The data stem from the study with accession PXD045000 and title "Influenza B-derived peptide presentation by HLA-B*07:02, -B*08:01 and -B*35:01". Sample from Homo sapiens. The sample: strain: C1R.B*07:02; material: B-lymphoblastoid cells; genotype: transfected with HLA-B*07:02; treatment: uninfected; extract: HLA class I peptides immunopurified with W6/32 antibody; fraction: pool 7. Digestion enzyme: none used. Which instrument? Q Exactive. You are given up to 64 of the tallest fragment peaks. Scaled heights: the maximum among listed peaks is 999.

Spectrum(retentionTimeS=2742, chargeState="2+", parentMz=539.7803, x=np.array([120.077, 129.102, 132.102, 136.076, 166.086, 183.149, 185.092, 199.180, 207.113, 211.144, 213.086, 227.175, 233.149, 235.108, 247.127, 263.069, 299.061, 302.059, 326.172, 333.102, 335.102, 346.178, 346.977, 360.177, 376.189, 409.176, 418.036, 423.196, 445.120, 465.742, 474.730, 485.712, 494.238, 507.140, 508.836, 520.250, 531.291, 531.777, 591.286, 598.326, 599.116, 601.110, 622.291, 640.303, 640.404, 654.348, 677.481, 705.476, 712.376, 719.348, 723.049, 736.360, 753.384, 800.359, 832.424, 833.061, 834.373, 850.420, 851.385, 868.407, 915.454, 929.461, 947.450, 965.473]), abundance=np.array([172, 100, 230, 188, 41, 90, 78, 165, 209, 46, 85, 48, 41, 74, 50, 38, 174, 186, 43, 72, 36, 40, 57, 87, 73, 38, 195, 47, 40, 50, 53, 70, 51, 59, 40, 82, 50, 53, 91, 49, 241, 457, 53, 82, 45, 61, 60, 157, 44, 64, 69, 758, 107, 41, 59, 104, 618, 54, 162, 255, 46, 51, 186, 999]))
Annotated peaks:
y_9 965.473
y_7-NH3 736.360
y_8 868.407
y_1 132.102
b_9 947.450
y_8-NH3 851.385
y_7 753.384
PDLGHA internal 591.286
a_2 183.149
PD internal 213.086
PDLGH internal 520.250
y_6 640.303
PD-CO internal 185.092
b_8 832.424
y_8-H2O 850.420
y_9-NH3 2+ 474.730
y_6-H2O 622.291
b_9-H2O 929.461
y_2 247.127
DLGH internal 423.196
b_2 211.144
b_3 326.172
Hits:
* LPDLGHAQDL	0.99
Modified residues: none
Elemental formula: C47H75N13O16
Theoretical neutral mass: 1077.5455 Da
Error: +0.5 ppm
Bonds covered: 6 of 9
Source protein: Catenin beta-1 (CTNNB1, P35222)
Location: 753-762
Neutral mass: 1077.546 Da
Stretches of unproven order: G5-Q8